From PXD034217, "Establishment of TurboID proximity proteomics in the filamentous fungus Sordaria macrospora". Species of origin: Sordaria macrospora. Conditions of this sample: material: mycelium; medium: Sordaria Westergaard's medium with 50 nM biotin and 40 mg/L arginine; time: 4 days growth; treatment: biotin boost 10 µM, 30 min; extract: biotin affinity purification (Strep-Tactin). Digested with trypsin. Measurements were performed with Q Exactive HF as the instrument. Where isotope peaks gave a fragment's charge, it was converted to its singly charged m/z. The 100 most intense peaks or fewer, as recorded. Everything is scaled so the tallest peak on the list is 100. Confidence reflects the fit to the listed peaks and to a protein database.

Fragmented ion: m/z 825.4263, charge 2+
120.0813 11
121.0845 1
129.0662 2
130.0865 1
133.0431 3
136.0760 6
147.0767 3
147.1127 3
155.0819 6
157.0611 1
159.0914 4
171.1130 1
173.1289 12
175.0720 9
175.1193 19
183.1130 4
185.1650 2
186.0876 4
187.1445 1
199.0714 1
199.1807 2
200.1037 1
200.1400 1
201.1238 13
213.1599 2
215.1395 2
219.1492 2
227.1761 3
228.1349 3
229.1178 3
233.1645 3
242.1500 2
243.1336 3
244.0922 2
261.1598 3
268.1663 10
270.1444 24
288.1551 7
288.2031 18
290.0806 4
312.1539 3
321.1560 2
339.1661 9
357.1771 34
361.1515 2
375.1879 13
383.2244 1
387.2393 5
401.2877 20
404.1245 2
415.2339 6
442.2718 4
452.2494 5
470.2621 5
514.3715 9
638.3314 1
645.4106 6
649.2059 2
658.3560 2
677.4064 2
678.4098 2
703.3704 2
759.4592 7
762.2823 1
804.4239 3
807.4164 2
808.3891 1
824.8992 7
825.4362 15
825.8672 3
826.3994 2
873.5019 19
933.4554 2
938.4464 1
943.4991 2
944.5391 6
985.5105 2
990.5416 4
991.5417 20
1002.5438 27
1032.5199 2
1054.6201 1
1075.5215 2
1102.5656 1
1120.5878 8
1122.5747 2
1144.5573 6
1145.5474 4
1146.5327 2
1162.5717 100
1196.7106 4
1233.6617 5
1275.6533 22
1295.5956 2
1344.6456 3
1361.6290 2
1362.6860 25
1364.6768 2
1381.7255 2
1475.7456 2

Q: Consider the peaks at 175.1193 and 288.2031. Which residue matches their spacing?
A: Gap of 113.0838 observed, consistent with residue mass 113.0841 for leucine or isoleucine (L/I).

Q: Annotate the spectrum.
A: 1162.5717 y9+, 357.1771 b4-H2O+, 1002.5438 y8+, 1362.6860 y11+, 270.1444 b3-H2O+, 1275.6533 y10+, 401.2877 y3+, 175.1193 y1+, 873.5019 y7+, 288.2031 y2+, 375.1879 b4+, 201.1238 internal-SL, 173.1289 internal-SL-CO, 514.3715 y4+, 175.0720 b2+, 288.1551 b3+, 759.4592 y6+, 1144.5573 y9-H2O+, 645.4106 y5+, 470.2621 b5-H2O+, 183.1130 internal-SL-H2O, 290.0806 internal-C[Carbamidomethyl]E, 133.0431 Imm-C(cam), 1344.6456 b12-H2O+, 227.1761 internal-II, 147.0767 a2+, 199.1807 internal-II-CO, 244.0922 internal-EN, 985.5105 y8-NH3+, 361.1515 internal-SIC[Carbamidomethyl], 1475.7456 b13+, 404.1245 internal-C[Carbamidomethyl]EN, 157.0611 b2-H2O+, 638.3314 y10++

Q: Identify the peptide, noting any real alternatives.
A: SSLSIC[Carbamidomethyl]ENNMIILR
Posterior probability: 99%
Lower-ranked matches: none close

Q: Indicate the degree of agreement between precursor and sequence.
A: theoretical_mz=825.4211; error=+6.3 ppm.

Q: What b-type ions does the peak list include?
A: b2, b3, b4 and b13.